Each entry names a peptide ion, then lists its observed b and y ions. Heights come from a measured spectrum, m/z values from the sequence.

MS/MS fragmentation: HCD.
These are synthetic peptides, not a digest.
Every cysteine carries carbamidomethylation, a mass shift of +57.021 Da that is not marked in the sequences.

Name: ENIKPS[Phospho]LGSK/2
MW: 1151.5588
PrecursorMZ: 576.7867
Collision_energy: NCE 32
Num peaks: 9
147.113 400 y1
234.145 180 y2
244.093 999 b2
291.166 240 y3
357.177 190 b3
404.250 240 y4
668.302 230 y6
796.396 180 y7
909.481 110 y8

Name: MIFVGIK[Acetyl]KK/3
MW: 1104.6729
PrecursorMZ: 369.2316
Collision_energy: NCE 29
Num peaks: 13
147.113 260 y1
245.132 50 b2
275.208 150 y2
308.213 140 y5 2+
357.747 280 y6 2+
431.281 370 y7 2+
445.313 280 y3
487.823 30 y8 2+
491.269 230 b4
558.397 40 y4
615.419 999 y5
714.487 450 y6
861.556 50 y7

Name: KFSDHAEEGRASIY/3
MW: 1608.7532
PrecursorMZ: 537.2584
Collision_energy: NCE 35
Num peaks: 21
182.081 999 y1
276.171 36 b2
295.165 55 y2
308.148 454 b5 2+
343.666 109 b6 2+
408.188 91 b7 2+
472.709 18 b8 2+
478.230 200 b4
566.773 291 y10 2+
579.270 36 b10 2+
615.289 182 b5
624.286 91 y11 2+
658.305 291 b12 2+
666.357 236 y6
667.802 182 y12 2+
686.326 18 b6
714.847 91 b13 2+
741.336 491 y13 2+
795.400 309 y7
924.442 345 y8
995.479 273 y9

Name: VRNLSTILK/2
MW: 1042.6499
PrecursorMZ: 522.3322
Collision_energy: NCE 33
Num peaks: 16
147.113 719 y1
256.177 30 b2
260.197 519 y2
336.195 30 b6 2+
370.220 20 b3
373.281 40 y3
392.737 20 b7 2+
474.329 20 y4
483.304 40 b4
561.361 30 y5
570.336 80 b5
671.383 809 b6
674.445 10 y6
784.468 999 b7
788.488 50 y7
897.552 420 b8

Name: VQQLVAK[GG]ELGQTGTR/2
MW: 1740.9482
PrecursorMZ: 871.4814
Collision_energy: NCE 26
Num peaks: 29
175.119 70 y1
228.134 220 b2
276.167 20 y2
333.188 130 y3
356.193 410 b3
434.236 190 y4
469.277 370 b4
562.294 110 y5
568.345 310 b5
587.812 40 y10 2+
619.316 480 y6
637.347 20 y11 2+
639.382 120 b6
693.889 40 y12 2+
732.400 270 y7
757.918 320 y13 2+
821.947 110 y14 2+
861.442 430 y8
881.520 170 b7
1010.563 90 b8
1103.580 400 y9
1123.647 160 b9
1174.617 999 y10
1180.668 60 b10
1273.686 529 y11
1308.727 60 b11
1386.770 190 y12
1409.775 30 b12
1514.828 160 y13

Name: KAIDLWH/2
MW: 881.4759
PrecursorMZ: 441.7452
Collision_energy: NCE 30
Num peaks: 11
156.077 999 y1
200.139 70 b2
313.223 60 b3
342.156 250 y2
428.250 80 b4
455.240 100 y3
541.334 60 b5
570.267 190 y4
683.351 350 y5
727.414 90 b6
754.388 430 y6

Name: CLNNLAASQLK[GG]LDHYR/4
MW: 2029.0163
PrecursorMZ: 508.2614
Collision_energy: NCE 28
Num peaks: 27
175.119 60 y1
238.124 20 y3 2+
274.122 70 b2
295.638 10 y4 2+
338.182 60 y2
388.165 70 b3
425.226 40 y9 3+
448.905 50 y10 3+
473.249 100 y6 2+
475.241 100 y3
502.208 679 b4
510.279 20 y12 3+
529.791 210 y7 2+
586.308 40 y14 3+
590.268 80 y4
593.820 90 y8 2+
615.292 330 b5
637.336 490 y9 2+
664.343 150 b11 2+
672.855 999 y10 2+
686.329 90 b6
703.352 190 y5
708.373 569 y11 2+
757.366 30 b7
764.915 30 y12 2+
945.490 100 y6
1058.574 40 y7

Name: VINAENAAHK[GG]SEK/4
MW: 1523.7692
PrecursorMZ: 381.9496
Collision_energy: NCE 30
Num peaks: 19
147.113 410 y1
213.160 729 b2
276.155 90 y2
327.203 999 b3
363.187 400 y3
371.696 589 y5 2+
398.240 410 b4
407.214 480 y6 2+
442.733 719 y7 2+
460.733 40 b9 2+
499.754 799 y8 2+
564.276 220 y9 2+
599.794 330 y10 2+
605.325 669 y4
656.816 170 y11 2+
742.384 629 y5
813.421 509 y6
884.458 160 y7
998.501 110 y8

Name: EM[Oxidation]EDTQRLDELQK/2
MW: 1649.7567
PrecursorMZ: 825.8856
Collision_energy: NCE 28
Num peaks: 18
147.113 922 y1
275.171 692 y2
277.085 230 b2
388.255 692 y3
517.298 615 y4
565.812 461 y9 2+
623.325 154 y10 2+
687.847 154 y11 2+
688.804 154 b11 2+
752.833 154 b12 2+
901.510 154 y7
1019.446 230 b8
1130.616 461 y9
1134.473 768 b9
1263.516 922 b10
1374.686 230 y11
1376.600 999 b11
1504.658 538 b12